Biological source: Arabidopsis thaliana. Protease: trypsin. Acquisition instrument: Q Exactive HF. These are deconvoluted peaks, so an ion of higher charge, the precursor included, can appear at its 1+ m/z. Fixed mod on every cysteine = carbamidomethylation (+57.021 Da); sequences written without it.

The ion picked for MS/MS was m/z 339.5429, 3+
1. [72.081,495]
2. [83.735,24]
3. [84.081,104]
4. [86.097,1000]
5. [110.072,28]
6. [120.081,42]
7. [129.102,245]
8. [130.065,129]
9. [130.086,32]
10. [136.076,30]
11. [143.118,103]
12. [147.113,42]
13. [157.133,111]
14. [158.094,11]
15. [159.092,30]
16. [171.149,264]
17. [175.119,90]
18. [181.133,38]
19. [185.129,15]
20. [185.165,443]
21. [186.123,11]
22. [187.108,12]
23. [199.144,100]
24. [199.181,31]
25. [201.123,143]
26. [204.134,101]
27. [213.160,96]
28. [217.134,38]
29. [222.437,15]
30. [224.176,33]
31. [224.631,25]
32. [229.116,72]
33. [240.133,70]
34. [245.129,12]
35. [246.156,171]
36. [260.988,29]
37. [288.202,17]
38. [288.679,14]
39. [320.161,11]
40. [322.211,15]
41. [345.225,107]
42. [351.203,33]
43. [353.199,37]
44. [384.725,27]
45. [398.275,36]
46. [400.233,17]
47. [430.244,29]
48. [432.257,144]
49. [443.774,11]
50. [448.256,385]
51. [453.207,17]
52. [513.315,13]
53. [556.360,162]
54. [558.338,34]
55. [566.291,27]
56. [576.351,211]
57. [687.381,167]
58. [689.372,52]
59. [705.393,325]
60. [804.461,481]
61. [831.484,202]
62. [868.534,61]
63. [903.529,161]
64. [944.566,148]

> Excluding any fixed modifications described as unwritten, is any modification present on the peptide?
None.

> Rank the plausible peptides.
IVVEKPFGK, high

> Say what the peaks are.
72.081 is V immonium, 84.081 is K-NH3 immonium, 86.097 is L/I immonium, 120.081 is F immonium, 129.102 is y(1)-H2O, 130.086 is y(1)-NH3, 147.113 is y(1), 171.149 is VV-CO internal, 185.165 is a(2), 186.123 is y(2)-H2O, 187.108 is y(2)-NH3, 199.144 is VV internal, 201.123 is VE-CO internal, 204.134 is y(2), 213.160 is b(2), 217.134 is PF-CO internal, 224.631 is y(4)++, 229.116 is VE internal, 245.129 is PF internal, 288.679 is y(5)++, 351.203 is y(3), 353.199 is y(6)++, 430.244 is y(4)-H2O, 448.256 is y(4), 576.351 is y(5), 687.381 is y(6)-H2O, 705.393 is y(6), 804.461 is y(7), 903.529 is y(8)

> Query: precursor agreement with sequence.
Error +0.2 ppm vs. calculated m/z 339.5428.

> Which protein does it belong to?
Glucose-6-phosphate 1-dehydrogenase 5, cytoplasmic (G6PD5, Q9LK23), residues 179 to 187 (not unique: other genes encoding it, 4).